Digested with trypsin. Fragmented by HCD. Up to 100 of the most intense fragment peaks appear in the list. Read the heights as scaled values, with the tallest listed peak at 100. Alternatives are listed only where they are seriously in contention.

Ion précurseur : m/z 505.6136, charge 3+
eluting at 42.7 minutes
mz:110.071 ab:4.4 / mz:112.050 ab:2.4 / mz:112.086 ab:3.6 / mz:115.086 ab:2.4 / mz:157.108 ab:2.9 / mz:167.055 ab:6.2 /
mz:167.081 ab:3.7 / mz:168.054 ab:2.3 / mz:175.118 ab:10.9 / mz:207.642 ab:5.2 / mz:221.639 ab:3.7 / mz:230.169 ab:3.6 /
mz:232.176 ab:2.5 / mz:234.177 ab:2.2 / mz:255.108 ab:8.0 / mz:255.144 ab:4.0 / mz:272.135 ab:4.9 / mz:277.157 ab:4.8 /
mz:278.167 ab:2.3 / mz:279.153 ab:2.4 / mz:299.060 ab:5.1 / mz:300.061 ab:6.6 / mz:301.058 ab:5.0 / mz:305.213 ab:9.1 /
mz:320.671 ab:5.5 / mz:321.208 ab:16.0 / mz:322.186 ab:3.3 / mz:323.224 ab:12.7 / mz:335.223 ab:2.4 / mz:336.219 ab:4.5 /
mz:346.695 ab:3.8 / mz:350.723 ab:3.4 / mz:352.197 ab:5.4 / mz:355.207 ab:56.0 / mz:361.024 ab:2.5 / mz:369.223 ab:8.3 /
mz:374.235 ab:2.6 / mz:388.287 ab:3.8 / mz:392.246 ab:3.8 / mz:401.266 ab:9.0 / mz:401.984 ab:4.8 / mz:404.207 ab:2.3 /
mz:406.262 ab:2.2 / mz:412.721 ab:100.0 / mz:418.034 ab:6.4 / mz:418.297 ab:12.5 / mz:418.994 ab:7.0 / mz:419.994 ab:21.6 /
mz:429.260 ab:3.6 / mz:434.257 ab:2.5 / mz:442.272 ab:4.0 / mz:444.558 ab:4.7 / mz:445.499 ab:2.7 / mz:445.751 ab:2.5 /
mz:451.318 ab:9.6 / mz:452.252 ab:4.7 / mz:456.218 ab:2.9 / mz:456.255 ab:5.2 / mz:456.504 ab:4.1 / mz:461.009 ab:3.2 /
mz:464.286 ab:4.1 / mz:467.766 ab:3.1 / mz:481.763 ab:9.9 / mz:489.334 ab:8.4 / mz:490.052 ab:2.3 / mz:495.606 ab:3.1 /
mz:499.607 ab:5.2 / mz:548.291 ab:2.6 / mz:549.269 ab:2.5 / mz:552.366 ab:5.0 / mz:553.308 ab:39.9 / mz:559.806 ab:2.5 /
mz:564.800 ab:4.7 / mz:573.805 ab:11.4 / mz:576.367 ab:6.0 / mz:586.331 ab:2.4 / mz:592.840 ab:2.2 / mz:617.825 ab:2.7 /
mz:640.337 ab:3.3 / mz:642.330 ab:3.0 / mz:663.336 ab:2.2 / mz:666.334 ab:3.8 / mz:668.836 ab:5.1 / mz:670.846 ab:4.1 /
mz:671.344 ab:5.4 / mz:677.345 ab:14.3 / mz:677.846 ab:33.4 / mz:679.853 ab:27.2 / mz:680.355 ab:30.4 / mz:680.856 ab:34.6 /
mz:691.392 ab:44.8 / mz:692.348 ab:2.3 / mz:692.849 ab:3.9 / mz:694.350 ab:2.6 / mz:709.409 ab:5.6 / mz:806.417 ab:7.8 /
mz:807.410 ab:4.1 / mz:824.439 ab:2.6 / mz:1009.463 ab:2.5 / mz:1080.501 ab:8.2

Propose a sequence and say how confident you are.
[TMTpro]-LASDDRPSPPR, probability 0.99

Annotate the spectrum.
112.086 imm(R-NH3); 157.108 y1-H2O+; 175.118 y1+; 255.144 y2-NH3+; 272.135 internal DR; 277.157 y5++; 305.213 cleaved tag; 346.695 y6-NH3++; 352.197 y3-NH3+; 355.207 y6++; 369.223 y3+; 404.207 y7-NH3++; 412.721 y7++; 418.297 b1+; 456.218 internal DRPS; 456.255 y4+; 481.763 b6++; 489.334 b2+; 499.607 parent-H2O+++; 549.269 y10++; 553.308 y5+; 564.800 b8-H2O++; 573.805 b8++; 576.367 b3+; 691.392 b4+; 709.409 y6+; 806.417 b5+; 807.410 y7-NH3+; 824.439 y7+; 1009.463 y9-NH3+; 1080.501 y10-NH3+

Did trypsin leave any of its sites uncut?
None present.

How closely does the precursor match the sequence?
A theoretical m/z of 505.6131 puts the error at +1.1 ppm.